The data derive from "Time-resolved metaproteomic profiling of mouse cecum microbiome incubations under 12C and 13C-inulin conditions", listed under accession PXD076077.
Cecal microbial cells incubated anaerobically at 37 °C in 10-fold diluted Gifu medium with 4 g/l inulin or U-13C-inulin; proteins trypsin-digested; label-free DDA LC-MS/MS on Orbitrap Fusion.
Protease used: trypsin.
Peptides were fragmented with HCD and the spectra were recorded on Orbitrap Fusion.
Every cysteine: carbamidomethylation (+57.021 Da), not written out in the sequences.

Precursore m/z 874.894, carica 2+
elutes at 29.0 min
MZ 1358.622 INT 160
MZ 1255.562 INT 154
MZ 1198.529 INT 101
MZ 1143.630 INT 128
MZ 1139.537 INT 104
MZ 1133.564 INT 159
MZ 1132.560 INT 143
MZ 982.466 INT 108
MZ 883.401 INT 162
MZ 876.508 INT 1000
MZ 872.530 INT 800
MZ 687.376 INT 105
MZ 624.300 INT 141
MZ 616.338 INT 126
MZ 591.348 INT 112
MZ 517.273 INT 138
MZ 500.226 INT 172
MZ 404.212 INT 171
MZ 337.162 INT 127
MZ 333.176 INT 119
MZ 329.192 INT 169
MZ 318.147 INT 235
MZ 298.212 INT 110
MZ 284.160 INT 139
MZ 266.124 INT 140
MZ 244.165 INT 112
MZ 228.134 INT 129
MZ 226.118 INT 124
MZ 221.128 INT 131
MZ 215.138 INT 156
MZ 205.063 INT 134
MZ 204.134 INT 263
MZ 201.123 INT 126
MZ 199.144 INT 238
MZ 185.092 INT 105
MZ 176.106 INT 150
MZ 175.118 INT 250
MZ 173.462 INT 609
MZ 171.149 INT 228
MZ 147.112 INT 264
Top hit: FTSGTGSEVQM(+15.99)GFAEGK [0.99]
Modified residues: oxidation on M11 | Elemental formula: C74H113N19O28S | Intensity explained: 21% | Backbone bonds with an ion: 8 of 16 | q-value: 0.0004 | Order taken from the database: F1-T5, S7-E8, Q10-F13
Identified fragments:
mz,ion
147.112,y1
204.134,y2
221.128,a2
318.147,b3-H2O
333.176,y3
404.212,y4
883.401,y8
982.466,y9
1198.529,y11
1255.562,y12